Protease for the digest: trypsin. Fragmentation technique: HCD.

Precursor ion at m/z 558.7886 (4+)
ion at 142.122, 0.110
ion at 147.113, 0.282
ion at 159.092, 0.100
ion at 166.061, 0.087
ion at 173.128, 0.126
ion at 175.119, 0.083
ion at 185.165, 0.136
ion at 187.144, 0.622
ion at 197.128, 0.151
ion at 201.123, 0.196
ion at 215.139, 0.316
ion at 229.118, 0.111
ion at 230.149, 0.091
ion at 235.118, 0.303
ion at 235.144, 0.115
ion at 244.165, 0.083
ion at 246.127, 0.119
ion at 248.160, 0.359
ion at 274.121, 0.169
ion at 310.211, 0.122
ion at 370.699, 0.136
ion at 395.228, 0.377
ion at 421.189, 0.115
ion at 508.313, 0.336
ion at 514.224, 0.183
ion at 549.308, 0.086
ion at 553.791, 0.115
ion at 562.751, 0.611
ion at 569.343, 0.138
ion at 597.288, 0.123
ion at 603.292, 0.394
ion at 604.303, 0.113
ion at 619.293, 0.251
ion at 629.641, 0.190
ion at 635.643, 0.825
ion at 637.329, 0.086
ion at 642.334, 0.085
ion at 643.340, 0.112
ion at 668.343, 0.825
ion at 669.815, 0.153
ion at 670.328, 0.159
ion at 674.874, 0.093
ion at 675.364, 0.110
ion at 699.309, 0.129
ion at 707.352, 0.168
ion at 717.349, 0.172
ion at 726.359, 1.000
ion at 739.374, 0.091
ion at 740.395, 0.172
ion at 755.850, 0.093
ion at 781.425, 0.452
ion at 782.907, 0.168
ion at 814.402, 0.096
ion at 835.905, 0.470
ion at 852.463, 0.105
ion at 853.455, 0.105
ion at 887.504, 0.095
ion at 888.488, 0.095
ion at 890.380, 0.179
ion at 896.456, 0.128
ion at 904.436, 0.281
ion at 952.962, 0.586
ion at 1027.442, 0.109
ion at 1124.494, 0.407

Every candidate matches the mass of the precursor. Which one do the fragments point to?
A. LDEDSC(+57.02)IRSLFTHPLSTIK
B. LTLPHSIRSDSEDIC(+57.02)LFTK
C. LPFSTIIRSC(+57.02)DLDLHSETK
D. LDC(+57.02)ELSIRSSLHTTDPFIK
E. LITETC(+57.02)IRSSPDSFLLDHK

B (LTLPHSIRSDSEDIC(+57.02)LFTK). Matched b and y ions stand at 2 for A, 15 for B, 2 for C, 2 for D and 3 for E.

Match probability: 0.99
Identified fragments: [(147.113, "y1"), (173.128, "int. SI-CO"), (187.144, "a2"), (197.128, "b2-H2O"), (201.123, "int. SI"), (215.139, "b2"), (229.118, "int. DI"), (230.149, "y2-H2O"), (235.118, "int. PH"), (246.127, "int. IC(+57.02)-CO"), (248.160, "y2"), (274.121, "int. IC(+57.02)"), (310.211, "b3-H2O"), (395.228, "y3"), (421.189, "int. C(+57.02)LF"), (508.313, "y4"), (603.292, "y15^3"), (635.643, "y16^3"), (668.343, "y5"), (717.349, "b13-H2O^2"), (726.359, "b13^2"), (781.425, "y6"), (782.907, "b14^2"), (835.905, "y14^2"), (896.456, "y7"), (904.436, "y15^2"), (952.962, "y16^2")]